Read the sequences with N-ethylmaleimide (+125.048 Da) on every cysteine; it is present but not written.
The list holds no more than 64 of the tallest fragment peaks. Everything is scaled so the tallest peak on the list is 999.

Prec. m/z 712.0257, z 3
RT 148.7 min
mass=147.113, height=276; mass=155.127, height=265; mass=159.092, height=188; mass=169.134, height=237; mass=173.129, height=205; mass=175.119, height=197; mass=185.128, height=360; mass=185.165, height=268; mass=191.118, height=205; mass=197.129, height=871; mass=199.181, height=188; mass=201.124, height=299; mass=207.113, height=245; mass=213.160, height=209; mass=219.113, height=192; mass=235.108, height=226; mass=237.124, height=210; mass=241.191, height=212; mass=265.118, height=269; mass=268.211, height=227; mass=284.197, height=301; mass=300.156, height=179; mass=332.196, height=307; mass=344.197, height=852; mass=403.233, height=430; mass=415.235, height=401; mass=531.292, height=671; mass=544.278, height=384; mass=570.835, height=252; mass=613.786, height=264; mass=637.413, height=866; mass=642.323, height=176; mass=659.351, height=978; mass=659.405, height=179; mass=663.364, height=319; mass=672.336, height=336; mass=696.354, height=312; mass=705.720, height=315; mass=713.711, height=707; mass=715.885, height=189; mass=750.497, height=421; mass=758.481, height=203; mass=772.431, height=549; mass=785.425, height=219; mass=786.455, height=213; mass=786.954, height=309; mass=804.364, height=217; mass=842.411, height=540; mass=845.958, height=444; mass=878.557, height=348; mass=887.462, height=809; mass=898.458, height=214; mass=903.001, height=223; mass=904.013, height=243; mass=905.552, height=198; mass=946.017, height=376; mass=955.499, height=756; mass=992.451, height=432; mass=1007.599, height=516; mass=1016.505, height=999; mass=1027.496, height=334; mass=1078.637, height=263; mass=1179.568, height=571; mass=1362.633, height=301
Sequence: IK[+8.0142]ADYDQLYEDLQQAFR[+10.0083]
ID confidence: secure, 99%
Next best: none close
Chemical formula: C83[13C]12H142N18[15N]6O31 | Precursor mass error: +2.6 ppm | Bond coverage: 10 of 16 | Precursor neutral mass: 2133.055 Da | Order taken from the database: I1-Q7
Ions assigned:
185.128  y1
332.196  y2
403.233  y3
531.292  y4
642.323  y5-17
659.351  y5
772.431  y6
842.411  b7
887.462  y7
955.499  b8
1016.505  y8
1179.568  y9
1362.633  b11

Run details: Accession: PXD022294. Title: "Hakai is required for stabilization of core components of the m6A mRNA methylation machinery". The sample analysed here came from Drosophila melanogaster. The sample: strain: S2R+; material: cells; silac mix: Hakai knockdown (heavy) vs lacZ control knockdown (light), forward. The digesting enzyme was trypsin. The spectra come from Q Exactive Plus, and fragmentation was by HCD.